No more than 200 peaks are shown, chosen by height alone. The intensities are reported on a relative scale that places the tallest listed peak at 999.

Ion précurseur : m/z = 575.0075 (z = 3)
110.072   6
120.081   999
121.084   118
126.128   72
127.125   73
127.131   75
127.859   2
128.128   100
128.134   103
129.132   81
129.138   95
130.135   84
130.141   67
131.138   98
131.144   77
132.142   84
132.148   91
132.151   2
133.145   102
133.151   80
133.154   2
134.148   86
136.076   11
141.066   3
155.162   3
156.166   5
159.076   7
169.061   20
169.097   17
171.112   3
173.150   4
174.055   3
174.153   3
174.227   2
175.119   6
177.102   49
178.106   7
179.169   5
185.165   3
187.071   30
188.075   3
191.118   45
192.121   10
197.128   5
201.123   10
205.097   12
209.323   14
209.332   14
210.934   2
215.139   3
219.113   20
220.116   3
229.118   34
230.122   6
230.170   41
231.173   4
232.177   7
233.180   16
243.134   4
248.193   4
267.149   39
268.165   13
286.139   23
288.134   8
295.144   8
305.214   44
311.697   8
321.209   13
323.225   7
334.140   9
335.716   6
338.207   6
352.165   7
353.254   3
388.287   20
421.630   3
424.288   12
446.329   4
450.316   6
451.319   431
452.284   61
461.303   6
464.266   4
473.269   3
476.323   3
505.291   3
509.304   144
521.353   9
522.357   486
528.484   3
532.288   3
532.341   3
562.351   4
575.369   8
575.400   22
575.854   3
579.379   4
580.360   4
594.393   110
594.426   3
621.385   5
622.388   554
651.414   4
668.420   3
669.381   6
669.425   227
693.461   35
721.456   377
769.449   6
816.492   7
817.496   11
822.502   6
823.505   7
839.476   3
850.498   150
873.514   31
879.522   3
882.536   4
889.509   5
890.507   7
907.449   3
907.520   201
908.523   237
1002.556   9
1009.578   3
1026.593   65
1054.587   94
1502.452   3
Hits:
#1 [TMTpro]-FGLVEGFFAK[TMTpro] [confident]
Mods: a TMTpro tag on the N-terminus and a TMTpro tag on K10; Formula: C72[13C]14H129N13[15N]4O19; Theoretical neutral mass: 1722.0002 Da; Explained intensity: 90%; Bond coverage: 9 of 9; Protein: Prostaglandin E synthase 2 (PTGES2, A0A9F2W9U4); Protein positions: 152-161
Interpreted peaks:
| m/z | ion |
|---|---|
| 120.081 | imm. F |
| 121.084 | imm. F isotope |
| 126.128 | reporter ion |
| 127.125 | reporter ion |
| 127.131 | reporter ion |
| 128.128 | reporter ion |
| 128.134 | reporter ion |
| 129.132 | reporter ion |
| 129.138 | reporter ion |
| 130.135 | reporter ion |
| 130.141 | reporter ion |
| 131.138 | reporter ion |
| 131.144 | reporter ion |
| 132.142 | reporter ion |
| 132.148 | reporter ion |
| 132.151 | reporter ion |
| 133.145 | reporter ion |
| 133.151 | reporter ion |
| 133.154 | reporter ion |
| 134.148 | reporter ion |
| 159.076 | int. EG-CO |
| 169.061 | int. EG-H2O |
| 171.112 | int. GL |
| 177.102 | int. GF-CO |
| 178.106 | int. GF-CO isotope |
| 187.071 | int. EG |
| 188.075 | int. EG isotope |
| 191.118 | int. FA-CO |
| 192.121 | int. FA-CO isotope |
| 201.123 | int. VE-CO |
| 205.097 | int. GF |
| 219.113 | int. FA |
| 220.116 | int. FA isotope |
| 229.118 | int. VE |
| 230.122 | int. VE isotope |
| 267.149 | int. FF-CO |
| 286.139 | int. VEG |
| 295.144 | int. FF |
| 305.214 | whole tag |
| 334.140 | int. EGF |
| 352.165 | int. GFF |
| 424.288 | a1 |
| 451.319 | y1 |
| 452.284 | b1 |
| 509.304 | b2 |
| 522.357 | y2 |
| 594.393 | a3 |
| 622.388 | b3 |
| 651.414 | y3-H2O |
| 669.425 | y3 |
| 693.461 | a4 |
| 721.456 | b4 |
| 816.492 | y4 |
| 822.502 | a5 |
| 850.498 | b5 |
| 873.514 | y5 |
| 879.522 | a6 |
| 889.509 | b6-H2O |
| 907.520 | b6 |
| 1002.556 | y6 |
| 1026.593 | a7 |
| 1054.587 | b7 |

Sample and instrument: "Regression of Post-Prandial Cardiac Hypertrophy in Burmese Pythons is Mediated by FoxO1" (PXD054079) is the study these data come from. Sample source (organism): Python bivittatus. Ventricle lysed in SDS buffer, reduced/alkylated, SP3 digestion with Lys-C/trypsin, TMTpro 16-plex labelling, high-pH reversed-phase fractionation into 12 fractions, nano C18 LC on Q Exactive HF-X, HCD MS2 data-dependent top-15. The sample: material: heart ventricle tissue; mixed: pooled feeding timepoints (TMT multiplex). Protease for the digest: trypsin. Acquisition was done on Q Exactive HF-X. Fragments with a clear isotope pattern were recalculated as singly charged ions.